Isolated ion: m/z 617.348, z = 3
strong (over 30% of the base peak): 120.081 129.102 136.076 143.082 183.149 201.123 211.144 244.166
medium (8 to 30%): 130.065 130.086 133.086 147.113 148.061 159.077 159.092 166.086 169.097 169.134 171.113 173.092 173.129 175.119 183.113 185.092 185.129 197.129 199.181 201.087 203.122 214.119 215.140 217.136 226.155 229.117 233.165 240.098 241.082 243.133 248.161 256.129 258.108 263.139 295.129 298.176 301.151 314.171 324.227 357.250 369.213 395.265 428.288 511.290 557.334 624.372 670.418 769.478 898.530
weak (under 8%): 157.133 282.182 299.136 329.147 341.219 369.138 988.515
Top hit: AAASPLIAEQEVLEALPK 99%
Modifications: none | Molecular formula: C83H140N20O27 | Calculated mass: 1849.0197 Da | Share of listed intensity explained: 40% | Bonds covered: 13 of 17 | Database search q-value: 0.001 | Cleavage: one end was not made by the enzyme
Peak identities: y1-H2O = 129.102, y1-NH3 = 130.086, b2 = 143.082, y1 = 147.113, b3 = 214.119, y2-H2O = 226.155, y2 = 244.166, internal-ASP = 256.129, internal-ALP = 282.182, internal-SPL = 298.176, b4 = 301.151, internal-IAE = 314.171, internal-PLI = 324.227, internal-AEQ = 329.147, y3 = 357.250, internal-ASPL = 369.213, internal-PLIA = 395.265, y4 = 428.288, b6 = 511.290, y5 = 557.334, b7 = 624.372, y6 = 670.418, y7 = 769.478, y8 = 898.530

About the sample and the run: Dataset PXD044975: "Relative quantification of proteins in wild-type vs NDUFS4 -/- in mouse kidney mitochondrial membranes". The biological material was derived from Mus musculus. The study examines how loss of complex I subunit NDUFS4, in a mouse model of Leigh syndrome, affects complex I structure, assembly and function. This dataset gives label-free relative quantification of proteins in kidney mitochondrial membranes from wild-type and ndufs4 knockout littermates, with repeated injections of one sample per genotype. Recorded for this sample: material: kidney mitochondrial membranes; genotype: wild type; health: healthy; time: age 4-5 weeks. Proteolysis: trypsin. Fragmentation: HCD; instrument: Q Exactive HF.